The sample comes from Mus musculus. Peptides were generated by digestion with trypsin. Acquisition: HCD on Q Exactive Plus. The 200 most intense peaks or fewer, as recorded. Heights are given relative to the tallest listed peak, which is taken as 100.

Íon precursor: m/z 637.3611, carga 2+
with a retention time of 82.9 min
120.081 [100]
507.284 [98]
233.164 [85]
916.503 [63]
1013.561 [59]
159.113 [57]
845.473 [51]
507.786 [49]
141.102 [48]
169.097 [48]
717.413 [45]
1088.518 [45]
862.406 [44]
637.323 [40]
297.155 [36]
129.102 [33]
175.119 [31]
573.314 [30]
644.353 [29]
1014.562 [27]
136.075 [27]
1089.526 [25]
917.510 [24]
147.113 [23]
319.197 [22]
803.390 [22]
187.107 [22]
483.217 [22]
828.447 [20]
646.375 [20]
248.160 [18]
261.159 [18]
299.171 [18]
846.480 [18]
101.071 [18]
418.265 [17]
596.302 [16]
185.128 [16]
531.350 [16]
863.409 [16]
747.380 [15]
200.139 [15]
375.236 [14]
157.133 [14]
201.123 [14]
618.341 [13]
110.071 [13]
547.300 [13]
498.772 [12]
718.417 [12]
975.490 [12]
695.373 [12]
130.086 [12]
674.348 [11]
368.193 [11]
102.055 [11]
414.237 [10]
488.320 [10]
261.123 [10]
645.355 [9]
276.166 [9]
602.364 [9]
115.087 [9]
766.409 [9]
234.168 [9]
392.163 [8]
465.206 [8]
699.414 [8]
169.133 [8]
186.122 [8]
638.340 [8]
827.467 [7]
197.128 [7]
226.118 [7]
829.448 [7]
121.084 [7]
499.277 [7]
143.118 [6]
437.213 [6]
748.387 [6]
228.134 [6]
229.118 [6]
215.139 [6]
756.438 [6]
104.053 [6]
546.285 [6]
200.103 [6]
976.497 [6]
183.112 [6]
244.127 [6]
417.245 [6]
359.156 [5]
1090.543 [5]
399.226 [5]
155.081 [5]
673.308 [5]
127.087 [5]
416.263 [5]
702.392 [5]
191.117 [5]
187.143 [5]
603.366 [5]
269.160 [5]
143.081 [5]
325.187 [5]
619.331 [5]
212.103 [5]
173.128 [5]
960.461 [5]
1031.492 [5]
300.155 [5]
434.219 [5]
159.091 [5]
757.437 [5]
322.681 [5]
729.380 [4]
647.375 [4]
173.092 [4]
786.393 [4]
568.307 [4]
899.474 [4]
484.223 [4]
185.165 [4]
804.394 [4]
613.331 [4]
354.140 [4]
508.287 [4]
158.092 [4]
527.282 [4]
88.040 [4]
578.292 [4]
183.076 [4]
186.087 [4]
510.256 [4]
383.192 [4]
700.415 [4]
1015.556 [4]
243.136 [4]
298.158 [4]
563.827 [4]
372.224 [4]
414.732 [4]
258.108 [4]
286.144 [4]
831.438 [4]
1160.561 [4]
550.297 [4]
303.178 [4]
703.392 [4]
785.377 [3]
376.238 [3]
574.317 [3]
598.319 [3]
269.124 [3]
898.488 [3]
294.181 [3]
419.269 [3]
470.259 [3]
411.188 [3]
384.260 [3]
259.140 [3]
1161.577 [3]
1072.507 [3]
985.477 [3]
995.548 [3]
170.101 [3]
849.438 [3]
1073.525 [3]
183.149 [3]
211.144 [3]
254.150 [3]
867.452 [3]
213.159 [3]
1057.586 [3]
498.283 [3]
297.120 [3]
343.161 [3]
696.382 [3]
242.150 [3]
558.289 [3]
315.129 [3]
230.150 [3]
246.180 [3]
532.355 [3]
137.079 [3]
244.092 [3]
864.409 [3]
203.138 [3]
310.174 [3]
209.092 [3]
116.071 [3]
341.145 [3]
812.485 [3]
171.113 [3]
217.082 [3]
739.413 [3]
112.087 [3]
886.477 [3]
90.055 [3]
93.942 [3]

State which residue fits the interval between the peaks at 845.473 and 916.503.
The residue matching the gap of 71.030 is alanine (A), residue mass 71.037.

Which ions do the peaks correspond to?
y1 +K at 147.113; y2 +T at 248.160; y3 +A at 319.197; y4 +V at 418.265; y5 +I at 531.350; y6 +D at 646.375; y7 +A at 717.413; y8 +Q at 845.473; y9 +A at 916.503; y10 +P at 1013.561; y10++ at 507.284; y11++ +L at 563.827; b2 +FL at 261.159; y1-H2O at 129.102; y1-NH3 at 130.086; y2-H2O at 230.150; y8-H2O at 827.467; y8-NH3 at 828.447; y8-H2O++ at 414.237; y9-NH3 at 899.474; y10-H2O at 995.548; y10-H2O++ at 498.283; y10-NH3++ at 498.772; a2 at 233.164; internal PA-CO at 141.102; internal VA-CO at 143.118; internal AT-H2O at 155.081; internal PA at 169.097; internal VA at 171.113; internal AT at 173.092; internal LP-CO at 183.149; internal IV-CO at 185.165; internal AQ at 200.103; internal DI-CO at 201.123; internal LP at 211.144; internal IV at 213.159; internal DI at 229.118; internal PAQ at 297.155; internal ADI at 300.155; internal QAD at 315.129; internal PAQA at 368.193; internal ADIV at 399.226; internal PAQAD at 483.217; internal PAQADI at 596.302; imm D at 88.040; imm Q at 101.071; imm F at 120.081; imm F iso1 at 121.084; internal PA iso1 at 170.101; a2 iso1 at 234.168; internal PAQ iso1 at 298.158; y4 iso1 at 419.269; internal PAQAD iso1 at 484.223; y10-NH3++ iso1 at 499.277; y10++ iso1 at 507.786; y10++ iso2 at 508.287; y5 iso1 at 532.355; y6 iso1 at 647.375; y7 iso1 at 718.417; y8-NH3 iso1 at 829.448; y8 iso1 at 846.480; y9 iso1 at 917.510; y10 iso1 at 1014.562; y10 iso2 at 1015.556

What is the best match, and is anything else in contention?
FLPAQADIVATK (very strong, 99%)

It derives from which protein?
Amino acid transporter heavy chain SLC3A2 (Slc3a2, P10852), residues 212 to 223.

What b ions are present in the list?
b2.